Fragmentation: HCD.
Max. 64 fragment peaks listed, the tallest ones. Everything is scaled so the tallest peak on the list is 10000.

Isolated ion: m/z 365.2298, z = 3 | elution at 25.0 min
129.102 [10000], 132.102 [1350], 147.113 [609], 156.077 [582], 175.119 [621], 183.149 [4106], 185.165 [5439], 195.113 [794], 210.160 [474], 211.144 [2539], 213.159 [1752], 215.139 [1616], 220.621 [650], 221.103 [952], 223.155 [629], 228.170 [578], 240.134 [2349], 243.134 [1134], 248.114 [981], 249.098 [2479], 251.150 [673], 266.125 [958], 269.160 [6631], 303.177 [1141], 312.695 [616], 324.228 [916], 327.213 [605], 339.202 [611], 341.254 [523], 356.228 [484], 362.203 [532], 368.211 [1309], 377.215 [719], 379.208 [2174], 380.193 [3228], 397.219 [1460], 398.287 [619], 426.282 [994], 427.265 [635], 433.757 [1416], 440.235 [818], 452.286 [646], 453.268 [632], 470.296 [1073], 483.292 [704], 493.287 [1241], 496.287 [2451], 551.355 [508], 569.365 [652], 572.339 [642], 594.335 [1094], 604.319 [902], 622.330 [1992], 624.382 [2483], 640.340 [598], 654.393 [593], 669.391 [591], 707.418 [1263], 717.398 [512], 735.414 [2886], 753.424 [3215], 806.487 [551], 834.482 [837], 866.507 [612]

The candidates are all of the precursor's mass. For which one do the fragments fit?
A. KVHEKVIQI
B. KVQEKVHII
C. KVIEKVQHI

KVIEKVQHI, labeled C. The b and y ions that match come to 5 for A, 6 for B and 14 for C.

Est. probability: 99%
Assigned peaks:
mz,ion
132.102,y1
269.160,y2
397.219,y3
496.287,y4
624.382,y5
312.695,y5 2+
753.424,y6
377.215,y6 2+
866.507,y7
433.757,y7 2+
483.292,y8 2+
228.170,b2
341.254,b3
470.296,b4
251.150,y2-H2O
379.208,y3-H2O
380.193,y3-NH3
240.134,y4-NH3 2+
735.414,y6-H2O
368.211,y6-H2O 2+
210.160,b2-H2O
211.144,b2-NH3
324.228,b3-NH3
452.286,b4-H2O
453.268,b4-NH3
185.165,internal-VI-CO
213.159,internal-VI
215.139,internal-IE-CO
243.134,internal-IE
266.125,internal-QH
356.228,internal-KVQ
493.287,internal-KVQH